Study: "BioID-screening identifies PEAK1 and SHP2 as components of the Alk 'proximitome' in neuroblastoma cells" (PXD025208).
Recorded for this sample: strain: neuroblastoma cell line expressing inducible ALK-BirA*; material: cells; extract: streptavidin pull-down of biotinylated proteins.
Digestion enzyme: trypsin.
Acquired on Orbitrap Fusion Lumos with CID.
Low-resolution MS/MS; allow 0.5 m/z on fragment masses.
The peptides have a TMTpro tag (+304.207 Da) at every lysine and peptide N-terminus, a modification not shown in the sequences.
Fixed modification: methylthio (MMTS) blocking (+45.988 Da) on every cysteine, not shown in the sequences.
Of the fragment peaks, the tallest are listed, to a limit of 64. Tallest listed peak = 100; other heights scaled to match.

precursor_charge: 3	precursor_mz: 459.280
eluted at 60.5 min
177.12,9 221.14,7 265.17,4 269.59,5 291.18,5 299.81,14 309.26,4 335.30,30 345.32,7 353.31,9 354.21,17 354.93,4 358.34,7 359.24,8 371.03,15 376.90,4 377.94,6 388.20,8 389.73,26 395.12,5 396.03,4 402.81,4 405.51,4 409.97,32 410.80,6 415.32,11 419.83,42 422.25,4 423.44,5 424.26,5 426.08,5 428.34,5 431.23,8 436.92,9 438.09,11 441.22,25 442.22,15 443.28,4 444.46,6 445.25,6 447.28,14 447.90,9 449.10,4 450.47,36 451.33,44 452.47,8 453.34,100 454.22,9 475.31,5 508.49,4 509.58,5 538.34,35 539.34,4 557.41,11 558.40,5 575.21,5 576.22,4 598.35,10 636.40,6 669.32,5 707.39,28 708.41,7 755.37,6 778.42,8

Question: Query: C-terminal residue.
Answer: Lysine, written K.

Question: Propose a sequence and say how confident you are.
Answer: AFIAAM[Oxidation]K (90%)

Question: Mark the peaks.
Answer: 451.33 -> y1, 598.35 -> y2, 299.81 -> y2^2+, 669.32 -> y3, 335.30 -> y3^2+, 371.03 -> y4^2+, 636.40 -> b3, 707.39 -> b4, 354.21 -> b4^2+, 778.42 -> b5, 389.73 -> b5^2+, 453.34 -> precursor-H2O^3+, 452.47 -> y1 isotope, 708.41 -> b4 isotope

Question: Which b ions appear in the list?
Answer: b3, b4 and b5.